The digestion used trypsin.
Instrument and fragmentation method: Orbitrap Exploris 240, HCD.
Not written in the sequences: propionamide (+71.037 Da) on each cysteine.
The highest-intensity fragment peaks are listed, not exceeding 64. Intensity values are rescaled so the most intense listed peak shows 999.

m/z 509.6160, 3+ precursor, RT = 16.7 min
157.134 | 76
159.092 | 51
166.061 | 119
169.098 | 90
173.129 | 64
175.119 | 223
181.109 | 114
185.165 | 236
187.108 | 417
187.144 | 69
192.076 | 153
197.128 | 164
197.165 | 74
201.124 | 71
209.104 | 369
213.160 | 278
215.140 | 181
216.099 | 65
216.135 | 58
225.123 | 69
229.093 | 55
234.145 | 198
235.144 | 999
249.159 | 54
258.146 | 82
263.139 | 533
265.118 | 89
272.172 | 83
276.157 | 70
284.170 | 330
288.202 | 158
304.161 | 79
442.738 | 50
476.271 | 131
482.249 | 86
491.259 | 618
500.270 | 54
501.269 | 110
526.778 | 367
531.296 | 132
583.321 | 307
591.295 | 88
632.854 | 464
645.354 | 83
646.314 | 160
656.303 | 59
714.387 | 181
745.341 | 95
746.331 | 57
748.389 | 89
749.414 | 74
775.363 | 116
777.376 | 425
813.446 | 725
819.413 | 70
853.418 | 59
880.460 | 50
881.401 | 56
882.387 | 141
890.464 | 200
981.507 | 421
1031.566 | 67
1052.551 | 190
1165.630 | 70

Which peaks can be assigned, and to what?
234.145 (y2 +SK), 476.271 (y4 +EL), 591.295 (y5 +D), 442.738 (y7^2 +HR), 981.507 (y8 +P), 491.259 (y8^2), 1052.551 (y9 +A), 526.778 (y9^2), 1165.630 (y10 +L), 583.321 (y10^2), 632.854 (y11^2 +V), 714.387 (y12^2 +Y), 263.139 (b2 +VY), 216.135 (y2-H2O), 482.249 (y8-H2O^2), 235.144 (a2), 169.098 (int. AP), 173.129 (int. LS-CO), 185.165 (int. VL-CO), 201.124 (int. LS), 213.160 (int. VL)

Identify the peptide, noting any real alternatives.
1. VYVLAPHRDELSK | 99%